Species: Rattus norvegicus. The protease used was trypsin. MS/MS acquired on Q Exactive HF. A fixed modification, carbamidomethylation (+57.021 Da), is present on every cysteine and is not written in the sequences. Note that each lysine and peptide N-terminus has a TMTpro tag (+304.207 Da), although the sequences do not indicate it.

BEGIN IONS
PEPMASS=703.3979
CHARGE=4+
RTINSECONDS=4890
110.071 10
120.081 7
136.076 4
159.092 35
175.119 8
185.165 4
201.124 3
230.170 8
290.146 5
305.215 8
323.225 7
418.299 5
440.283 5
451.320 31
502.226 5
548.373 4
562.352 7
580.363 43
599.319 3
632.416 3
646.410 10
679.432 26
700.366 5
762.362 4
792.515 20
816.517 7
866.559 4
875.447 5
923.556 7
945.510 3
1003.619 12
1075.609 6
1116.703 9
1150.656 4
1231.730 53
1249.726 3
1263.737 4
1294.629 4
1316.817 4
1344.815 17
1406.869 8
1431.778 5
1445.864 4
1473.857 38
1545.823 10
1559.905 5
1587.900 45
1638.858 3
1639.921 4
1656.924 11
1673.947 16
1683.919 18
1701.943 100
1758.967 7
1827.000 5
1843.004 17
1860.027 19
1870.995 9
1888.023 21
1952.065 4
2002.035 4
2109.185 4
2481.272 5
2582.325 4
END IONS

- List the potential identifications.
  EKHLDLENNWMLVEK
Est. probability: 99%

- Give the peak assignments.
  - 1701.943: b9
- 1231.730: b5
- 1587.900: b8
- 580.363: y2
- 1473.857: b7
- 159.092: imm(W)
- 451.320: y1
- 679.432: y3
- 1888.023: b10
- 792.515: y4
- 1860.027: a10
- 1683.919: b9-18
- 1344.815: b6
- 1673.947: a9
- 1003.619: b3
- 110.071: imm(H)
- 1116.703: b4
- 1870.995: b10-17
- 305.215: cleaved tag
- 923.556: y5
- 562.352: y2-18
- 1559.905: a8
- 866.559: b2
- 1316.817: a6
- 1445.864: a7
- 2002.035: b11-17

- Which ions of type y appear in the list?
  y1, y2, y3, y4 and y5.